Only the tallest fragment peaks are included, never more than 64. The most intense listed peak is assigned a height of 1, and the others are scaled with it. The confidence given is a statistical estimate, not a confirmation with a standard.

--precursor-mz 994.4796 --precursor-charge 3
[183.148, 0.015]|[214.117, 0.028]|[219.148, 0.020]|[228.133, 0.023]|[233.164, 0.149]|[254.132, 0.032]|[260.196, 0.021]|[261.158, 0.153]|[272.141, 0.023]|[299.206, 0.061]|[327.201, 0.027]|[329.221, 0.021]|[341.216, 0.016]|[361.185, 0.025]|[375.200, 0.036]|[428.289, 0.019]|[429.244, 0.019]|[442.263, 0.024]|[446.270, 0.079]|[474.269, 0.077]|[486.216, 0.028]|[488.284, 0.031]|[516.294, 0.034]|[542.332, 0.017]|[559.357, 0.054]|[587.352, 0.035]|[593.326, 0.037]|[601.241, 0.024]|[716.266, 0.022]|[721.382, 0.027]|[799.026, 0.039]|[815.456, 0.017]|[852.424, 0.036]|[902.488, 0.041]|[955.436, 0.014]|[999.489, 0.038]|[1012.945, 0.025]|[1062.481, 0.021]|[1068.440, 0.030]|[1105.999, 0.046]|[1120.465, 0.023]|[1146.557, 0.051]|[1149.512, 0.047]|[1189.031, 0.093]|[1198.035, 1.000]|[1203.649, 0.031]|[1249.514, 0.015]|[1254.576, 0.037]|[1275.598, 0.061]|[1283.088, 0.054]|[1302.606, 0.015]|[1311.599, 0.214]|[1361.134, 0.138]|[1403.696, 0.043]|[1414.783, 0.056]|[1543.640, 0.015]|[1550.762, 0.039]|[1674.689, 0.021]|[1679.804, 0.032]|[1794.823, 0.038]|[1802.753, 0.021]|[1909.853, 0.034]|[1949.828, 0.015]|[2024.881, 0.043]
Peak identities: {"214.117": "int. VGG", "228.133": "int. GGI", "233.164": "a2", "260.196": "y2", "261.158": "b2", "327.201": "int. VGGI", "361.185": "int. FVGG", "446.270": "a5", "474.269": "b5", "486.216": "int. PSSVD", "559.357": "a6", "587.352": "b6", "593.326": "y5", "601.241": "int. PSSVDD", "721.382": "y6", "852.424": "y7", "955.436": "y15++", "999.489": "y8", "1012.945": "y16++", "1062.481": "y17++", "1105.999": "y18++", "1146.557": "y9", "1149.512": "y19++", "1189.031": "y20-H2O++", "1198.035": "y20++", "1254.576": "y21++", "1275.598": "y10", "1283.088": "y22++", "1302.606": "b13", "1311.599": "y23++", "1361.134": "y24++", "1403.696": "y11", "1550.762": "y12", "1679.804": "y13", "1794.823": "y14", "1909.853": "y15", "2024.881": "y16"}
Ranked matches:
1. IFVGGIPSSVDDDEFKEFFMQFGELK (confidence 0.99)
Modifications: none; Elemental formula: C139H201N29O42S; Calculated monoisotopic mass: 2980.4205 Da; Intensity explained: 80%; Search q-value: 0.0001; Measured neutral mass: 2980.417 Da; Residues whose order the peaks leave open: I1-F2, F22-E24, L25-K26

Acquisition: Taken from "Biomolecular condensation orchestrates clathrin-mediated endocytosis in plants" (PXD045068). Species: Arabidopsis thaliana. Experimental condition: strain: PSB-D; material: cell suspension culture. Protease for the digest: trypsin. For these measurements the instrument was Q Exactive.